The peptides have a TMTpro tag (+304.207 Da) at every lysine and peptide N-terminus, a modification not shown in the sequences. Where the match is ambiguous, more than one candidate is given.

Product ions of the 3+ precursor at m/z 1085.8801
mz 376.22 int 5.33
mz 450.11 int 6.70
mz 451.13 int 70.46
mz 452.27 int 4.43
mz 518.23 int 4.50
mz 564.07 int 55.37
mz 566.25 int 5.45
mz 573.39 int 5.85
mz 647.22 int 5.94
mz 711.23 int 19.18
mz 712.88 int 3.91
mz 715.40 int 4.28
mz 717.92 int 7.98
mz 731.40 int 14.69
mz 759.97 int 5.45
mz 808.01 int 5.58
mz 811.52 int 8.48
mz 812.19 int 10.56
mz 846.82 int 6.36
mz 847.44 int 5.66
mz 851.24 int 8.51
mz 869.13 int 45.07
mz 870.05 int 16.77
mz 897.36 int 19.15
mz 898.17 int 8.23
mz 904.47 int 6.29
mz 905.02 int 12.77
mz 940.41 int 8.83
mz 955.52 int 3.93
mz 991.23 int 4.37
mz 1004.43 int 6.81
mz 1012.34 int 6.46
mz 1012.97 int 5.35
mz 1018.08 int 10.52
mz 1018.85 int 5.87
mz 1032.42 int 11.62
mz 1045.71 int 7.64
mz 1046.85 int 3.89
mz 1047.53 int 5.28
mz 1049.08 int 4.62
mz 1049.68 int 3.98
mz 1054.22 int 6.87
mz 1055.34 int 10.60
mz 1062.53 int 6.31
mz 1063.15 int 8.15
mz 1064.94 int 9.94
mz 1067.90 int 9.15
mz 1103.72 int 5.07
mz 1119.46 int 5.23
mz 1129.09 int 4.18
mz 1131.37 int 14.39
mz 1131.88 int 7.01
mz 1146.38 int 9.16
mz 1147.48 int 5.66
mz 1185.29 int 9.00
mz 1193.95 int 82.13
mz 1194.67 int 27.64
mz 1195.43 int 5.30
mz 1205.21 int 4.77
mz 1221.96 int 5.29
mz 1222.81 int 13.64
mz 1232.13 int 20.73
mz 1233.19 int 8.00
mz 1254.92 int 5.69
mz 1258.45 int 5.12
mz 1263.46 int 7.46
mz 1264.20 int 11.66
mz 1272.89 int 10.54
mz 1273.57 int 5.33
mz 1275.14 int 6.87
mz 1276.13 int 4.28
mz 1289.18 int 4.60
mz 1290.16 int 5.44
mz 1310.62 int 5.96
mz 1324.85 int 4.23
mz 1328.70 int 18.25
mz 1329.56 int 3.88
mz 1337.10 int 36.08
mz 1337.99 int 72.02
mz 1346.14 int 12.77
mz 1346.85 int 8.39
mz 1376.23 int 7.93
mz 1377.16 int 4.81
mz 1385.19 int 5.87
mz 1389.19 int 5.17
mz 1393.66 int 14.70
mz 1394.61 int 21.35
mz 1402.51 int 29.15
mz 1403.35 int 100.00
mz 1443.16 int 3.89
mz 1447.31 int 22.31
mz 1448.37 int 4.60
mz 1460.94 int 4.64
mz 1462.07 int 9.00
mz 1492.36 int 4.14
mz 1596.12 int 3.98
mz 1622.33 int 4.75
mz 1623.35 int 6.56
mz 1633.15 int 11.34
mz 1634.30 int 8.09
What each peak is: y1 +K = 451.13, y2 +I = 564.07, y3 +F = 711.23, y5 +GT = 869.13, y6 +Y = 1032.42, y7 +N = 1146.38, y13++ = 905.02, y14++ +A = 940.41, y16++ +GS = 1012.34, y17++ +T = 1063.15, y18++ +L = 1119.46, b3 +AAA = 518.23, b4 +E = 647.22, b9 = 1131.37, b19++ = 1055.34, b21++ +NY = 1193.95, b22++ +G = 1222.81, b23++ +T = 1272.89, b24++ +F = 1346.85, b25++ +I = 1403.35, y5-H2O = 851.24, y8-NH3 = 1258.45, y4 or y11++ = 812.19, b21-H2O++ or b21-NH3++ = 1185.29, b24-H2O++ or b24-NH3++ = 1337.99, y1 isotope = 452.27, y5 isotope = 870.05, y7 isotope = 1147.48
Call: AAAEAEGNLTGSAGESM[+15.9949]LENYGTFIK [99%]
Mods: oxidation on M17
Chemical formula: C128[13C]14H225N31[15N]4O49S
Precursor error: -2.4 ppm
Bonds covered: 14 of 25
Precursor neutral mass: 3254.618 Da
Order not fixed by the main ion series: A1-A3, A5-N8, G11-S12, G14-E19

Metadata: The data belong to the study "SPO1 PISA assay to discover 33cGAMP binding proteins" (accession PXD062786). Sample origin: Bacillus phage SPO1. Conditions of this sample: material: phage-infected cell lysate; extract: soluble protein after heat treatment (PISA); multiplexed conditions: buffer control, 3′3′-cGAMP 200 µM, 3′3′-cGG 200 µM; heat gradient 48–58 °C. Cleaved with trypsin. Which instrument and fragmentation? Orbitrap Eclipse and CID. Expect fragment mass errors of up to 0.5 m/z.